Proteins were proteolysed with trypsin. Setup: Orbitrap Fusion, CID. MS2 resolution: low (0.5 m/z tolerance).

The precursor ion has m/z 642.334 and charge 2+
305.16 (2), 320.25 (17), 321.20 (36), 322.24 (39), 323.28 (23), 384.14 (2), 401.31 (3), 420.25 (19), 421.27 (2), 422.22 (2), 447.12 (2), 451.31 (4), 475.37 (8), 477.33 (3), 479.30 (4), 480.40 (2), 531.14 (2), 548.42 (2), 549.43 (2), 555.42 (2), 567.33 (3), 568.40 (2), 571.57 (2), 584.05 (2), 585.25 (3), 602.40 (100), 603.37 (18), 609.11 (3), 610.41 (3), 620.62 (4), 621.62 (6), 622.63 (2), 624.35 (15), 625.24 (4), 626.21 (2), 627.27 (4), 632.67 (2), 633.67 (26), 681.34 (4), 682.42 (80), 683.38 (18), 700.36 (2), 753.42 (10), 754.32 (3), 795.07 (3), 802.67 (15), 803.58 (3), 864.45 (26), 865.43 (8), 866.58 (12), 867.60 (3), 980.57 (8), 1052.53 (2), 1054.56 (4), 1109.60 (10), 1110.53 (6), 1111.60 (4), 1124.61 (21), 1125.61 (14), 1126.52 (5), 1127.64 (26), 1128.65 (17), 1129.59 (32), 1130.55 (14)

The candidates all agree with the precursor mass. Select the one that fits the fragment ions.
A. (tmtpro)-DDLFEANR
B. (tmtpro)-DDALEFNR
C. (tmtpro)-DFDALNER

C fits best.

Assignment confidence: 99%
What each peak is: 401.31 is y3-17; 420.25 is b1; 421.27 is b1+i; 567.33 is b2; 602.40 is y5; 603.37 is y5+i; 633.67 is precursor-18^2; 682.42 is b3; 683.38 is b3+i; 700.36 is y6-17; 753.42 is b4; 754.32 is b4+i; 864.45 is y7; 865.43 is y7+i; 866.58 is b5; 867.60 is b5+i; 980.57 is b6; 1109.60 is b7; 1110.53 is b7+i